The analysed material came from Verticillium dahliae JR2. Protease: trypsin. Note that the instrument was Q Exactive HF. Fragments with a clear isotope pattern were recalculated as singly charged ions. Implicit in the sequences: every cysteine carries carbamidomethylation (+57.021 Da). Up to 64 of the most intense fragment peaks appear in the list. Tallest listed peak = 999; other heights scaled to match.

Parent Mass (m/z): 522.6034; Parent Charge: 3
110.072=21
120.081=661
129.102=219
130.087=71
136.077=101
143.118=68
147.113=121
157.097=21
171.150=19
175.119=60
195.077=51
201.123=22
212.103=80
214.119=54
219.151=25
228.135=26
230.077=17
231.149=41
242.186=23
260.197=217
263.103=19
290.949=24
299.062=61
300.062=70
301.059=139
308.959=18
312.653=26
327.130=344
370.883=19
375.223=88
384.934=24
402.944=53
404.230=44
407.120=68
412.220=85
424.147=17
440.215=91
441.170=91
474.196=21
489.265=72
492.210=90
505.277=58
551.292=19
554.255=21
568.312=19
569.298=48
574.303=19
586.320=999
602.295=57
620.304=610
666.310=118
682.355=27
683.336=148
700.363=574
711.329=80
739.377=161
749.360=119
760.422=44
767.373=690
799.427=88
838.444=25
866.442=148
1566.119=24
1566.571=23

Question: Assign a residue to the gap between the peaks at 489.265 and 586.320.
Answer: Spacing 97.055 -> proline (P), residue mass 97.053.

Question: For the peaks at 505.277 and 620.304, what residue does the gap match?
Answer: The spacing comes out at 115.027. That corresponds to aspartate (D), residue mass 115.027.

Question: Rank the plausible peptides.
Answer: KFGATDFVNPNDLK
Assignment confidence: confident

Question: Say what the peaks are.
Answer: 586.320 (y5) | 767.373 (b7) | 120.081 (immonium F) | 620.304 (b6) | 700.363 (y6) | 327.130 (internal PND) | 129.102 (y1-H2O) | 260.197 (y2) | 739.377 (a7) | 866.442 (b8) | 683.336 (y6-NH3) | 147.113 (y1) | 749.360 (b7-H2O) | 440.215 (internal PNDL) | 441.170 (internal NPND) | 375.223 (y3) | 799.427 (y7) | 212.103 (internal NP) | 489.265 (y4) | 130.087 (y1-NH3) | 505.277 (b5) | 602.295 (b6-H2O) | 214.119 (internal VN) | 569.298 (y5-NH3) | 404.230 (b4) | 682.355 (y6-H2O) | 838.444 (a8) | 242.186 (y2-H2O) | 263.103 (internal DF) | 568.312 (y5-H2O) | 230.077 (internal ND)

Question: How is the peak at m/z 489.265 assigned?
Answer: It is y4 at m/z 489.265: the last 4 residues (NDLK), charge 1+.

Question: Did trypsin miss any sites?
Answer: Yes, 1; the enzyme did not cut after K1.